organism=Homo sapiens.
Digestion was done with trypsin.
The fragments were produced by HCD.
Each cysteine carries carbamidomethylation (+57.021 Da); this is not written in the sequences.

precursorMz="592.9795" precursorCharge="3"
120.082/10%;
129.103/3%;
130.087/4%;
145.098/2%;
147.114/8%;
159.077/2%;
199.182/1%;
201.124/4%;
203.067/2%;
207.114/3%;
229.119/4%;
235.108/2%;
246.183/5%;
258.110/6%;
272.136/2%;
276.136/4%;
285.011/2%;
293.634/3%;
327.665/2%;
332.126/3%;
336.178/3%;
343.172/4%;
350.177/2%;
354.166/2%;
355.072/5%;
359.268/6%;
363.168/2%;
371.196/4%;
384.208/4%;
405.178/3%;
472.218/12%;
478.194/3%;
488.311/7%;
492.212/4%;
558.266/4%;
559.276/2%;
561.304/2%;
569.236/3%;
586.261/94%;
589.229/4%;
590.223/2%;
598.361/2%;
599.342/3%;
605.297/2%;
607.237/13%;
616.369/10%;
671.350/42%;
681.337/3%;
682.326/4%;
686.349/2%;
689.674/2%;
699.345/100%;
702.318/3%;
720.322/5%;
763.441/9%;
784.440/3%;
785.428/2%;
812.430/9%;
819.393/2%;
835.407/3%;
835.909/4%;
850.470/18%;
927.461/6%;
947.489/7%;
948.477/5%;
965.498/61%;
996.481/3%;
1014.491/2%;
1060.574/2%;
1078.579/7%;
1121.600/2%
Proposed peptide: RDAENLIDSFQEIVK
Chance of being right: 99%
Modifications: none | Molecular formula: C77H125N21O27 | Monoisotopic mass: 1775.9054 Da | Bonds covered: 13 of 14 | Protein: Progonadoliberin-1 (GNRH1, P01148) | Taxon: Homo sapiens
Assigned peaks: imm. F = 120.082 | y1-H2O = 129.103 | y1-NH3 = 130.087 | y1 = 147.114 | int ID-CO = 201.124 | int DS = 203.067 | int SF-CO = 207.114 | int ID = 229.119 | int SF = 235.108 | y2 = 246.183 | int QE = 258.110 | b2 = 272.136 | int FQ = 276.136 | b5^2+ = 293.634 | b3 = 343.172 | b6^2+ = 350.177 | y3 = 359.268 | int SFQ = 363.168 | int QEI = 371.196 | int FQE = 405.178 | b4 = 472.218 | int DSFQ = 478.194 | y4 = 488.311 | int SFQE = 492.212 | a5 = 558.266 | b5-NH3 = 569.236 | b5 = 586.261 | y5-H2O = 598.361 | y5-NH3 = 599.342 | y5 = 616.369 | a6 = 671.350 | b6-H2O = 681.337 | b6-NH3 = 682.326 | b6 = 699.345 | y6 = 763.441 | a7 = 784.440 | b7 = 812.430 | y7 = 850.470 | b8 = 927.461 | y8-H2O = 947.489 | y8-NH3 = 948.477 | y8 = 965.498 | b9-H2O = 996.481 | b9 = 1014.491 | y9-H2O = 1060.574 | y9 = 1078.579